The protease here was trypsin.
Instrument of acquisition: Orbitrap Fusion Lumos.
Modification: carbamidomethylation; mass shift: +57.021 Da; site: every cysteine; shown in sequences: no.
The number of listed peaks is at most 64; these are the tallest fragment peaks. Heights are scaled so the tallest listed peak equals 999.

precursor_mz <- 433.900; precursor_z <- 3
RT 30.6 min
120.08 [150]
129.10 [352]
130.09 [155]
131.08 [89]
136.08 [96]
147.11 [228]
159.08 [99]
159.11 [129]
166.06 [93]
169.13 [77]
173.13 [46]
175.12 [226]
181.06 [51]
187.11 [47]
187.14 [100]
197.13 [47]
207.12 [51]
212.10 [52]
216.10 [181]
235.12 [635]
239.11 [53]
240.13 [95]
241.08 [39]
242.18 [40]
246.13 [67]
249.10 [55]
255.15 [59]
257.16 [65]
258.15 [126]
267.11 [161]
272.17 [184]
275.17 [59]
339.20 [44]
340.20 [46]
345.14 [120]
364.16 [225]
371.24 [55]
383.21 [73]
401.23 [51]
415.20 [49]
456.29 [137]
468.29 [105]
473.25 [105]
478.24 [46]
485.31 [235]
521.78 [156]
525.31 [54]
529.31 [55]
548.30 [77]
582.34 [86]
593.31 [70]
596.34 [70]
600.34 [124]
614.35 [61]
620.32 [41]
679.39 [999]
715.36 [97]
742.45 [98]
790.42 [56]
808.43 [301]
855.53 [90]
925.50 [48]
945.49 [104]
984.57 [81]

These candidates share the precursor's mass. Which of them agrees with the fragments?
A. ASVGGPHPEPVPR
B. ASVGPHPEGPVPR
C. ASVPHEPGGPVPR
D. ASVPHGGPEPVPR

ASVPHEPGGPVPR, option C. Count of matched b and y ions: 7 for A, 8 for B, 14 for C and 10 for D.

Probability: 0.99
Peak identities: y(7) (679.39); y(8) (808.43); y(1) (175.12); int. PHE (364.16); y(2) (272.17); y(10)²⁺ (521.78); b(3) (258.15); y(9)²⁺ (473.25); y(4) (468.29); y(9) (945.49); b(2) (159.08); b(3)-H2O (240.13); a(2) (131.08); y(6) (582.34); y(2)-NH3 (255.15); y(8)-H2O (790.42); y(3) (371.24); y(5) (525.31); int. PGG (212.10); y(7)²⁺ (340.20)
Probably co-isolated: VSQELKEPLQK, charge 3, m/z 433.58; its peaks: y(1) (147.11); b(2) (187.11); y(2) (275.17); y(4) (485.31); y(5) (614.35); y(6) (742.45); y(7) (855.53); y(8) (984.57)